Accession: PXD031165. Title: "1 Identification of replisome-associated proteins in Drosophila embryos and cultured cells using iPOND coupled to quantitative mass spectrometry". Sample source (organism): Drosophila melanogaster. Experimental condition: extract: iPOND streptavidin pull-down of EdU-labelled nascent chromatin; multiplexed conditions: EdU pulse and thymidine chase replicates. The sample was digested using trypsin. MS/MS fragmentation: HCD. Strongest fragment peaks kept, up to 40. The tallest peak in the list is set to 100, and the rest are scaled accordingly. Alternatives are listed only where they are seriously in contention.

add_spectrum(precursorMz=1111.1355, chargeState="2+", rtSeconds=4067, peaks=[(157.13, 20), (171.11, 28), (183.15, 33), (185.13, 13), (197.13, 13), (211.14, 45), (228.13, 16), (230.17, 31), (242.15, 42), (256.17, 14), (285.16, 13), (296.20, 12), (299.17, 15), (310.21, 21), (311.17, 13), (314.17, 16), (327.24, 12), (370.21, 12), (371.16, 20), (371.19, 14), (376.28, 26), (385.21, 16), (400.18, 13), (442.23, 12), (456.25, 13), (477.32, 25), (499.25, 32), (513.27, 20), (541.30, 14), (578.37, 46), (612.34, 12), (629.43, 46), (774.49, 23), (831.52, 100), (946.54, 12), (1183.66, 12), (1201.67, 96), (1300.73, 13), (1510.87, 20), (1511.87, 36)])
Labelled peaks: int AI-CO = 157.13 | b2 = 171.11 | int PI-CO = 183.15 | int AI = 185.13 | int VP = 197.13 | int PI = 211.14 | int AGV = 228.13 | cleaved tag = 230.17 | b3 = 242.15 | int AAI = 256.17 | int VPI = 310.21 | int AIE = 314.17 | int PGTD = 371.16 | int IEAG = 371.19 | y1 = 376.28 | int AAIE = 385.21 | y2 = 477.32 | y3 = 578.37 | b7 = 612.34 | y5 = 774.49 | y6 = 831.52 | y7 = 946.54 | y10-H2O = 1183.66 | y10 = 1201.67 | y11 = 1300.73 | y13 = 1510.87 | y13 isotope = 1511.87
Match: VAAIEAGVPIVPGTDGPVTTK(+229.16)
Reliability: secure
Cleavages seen: 12 of 20
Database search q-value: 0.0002
Protein: Pyruvate carboxylase (Pcb, Q0E9E2)
Location: 159-179
Protein's organism: Drosophila melanogaster